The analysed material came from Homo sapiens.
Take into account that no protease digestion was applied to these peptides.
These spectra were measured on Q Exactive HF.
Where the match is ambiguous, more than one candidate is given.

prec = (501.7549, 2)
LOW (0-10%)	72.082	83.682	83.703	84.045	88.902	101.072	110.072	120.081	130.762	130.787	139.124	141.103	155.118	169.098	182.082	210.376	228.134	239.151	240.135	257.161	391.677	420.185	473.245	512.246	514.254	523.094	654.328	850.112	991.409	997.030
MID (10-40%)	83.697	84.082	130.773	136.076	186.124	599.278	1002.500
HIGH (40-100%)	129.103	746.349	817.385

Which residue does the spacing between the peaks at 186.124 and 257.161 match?
The residue mass of alanine (A) is 71.037, which matches the gap of 71.037.

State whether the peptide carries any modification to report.
No, none to report.

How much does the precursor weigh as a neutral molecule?
A neutral mass of 1001.495 Da follows from (m/z − 1.00728) × 2.

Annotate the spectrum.
mz,ion
182.082,y1
512.246,y4
599.278,y5
746.349,y6
817.385,y7
473.245,y8(2+)
186.124,b2
257.161,b3
169.098,b2-NH3
239.151,b3-H2O
240.135,b3-NH3
1002.500,p
84.082,imm(K-NH3)
120.081,imm(F)
136.076,imm(Y)

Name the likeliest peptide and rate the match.
GKAFSRSSY, probability 0.99

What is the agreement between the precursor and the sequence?
Expected m/z 501.7538; deviation +2.2 ppm.

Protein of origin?
Zinc finger protein 7 (ZNF7, P17097), residues 587 to 595; the same sequence is also encoded elsewhere (other genes: 2).

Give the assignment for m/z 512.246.
The peak at m/z 512.246 belongs to y4, i.e. the last 4 residues (RSSY), charge 1+.

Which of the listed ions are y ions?
y1, y4, y5, y6, y7 and y8.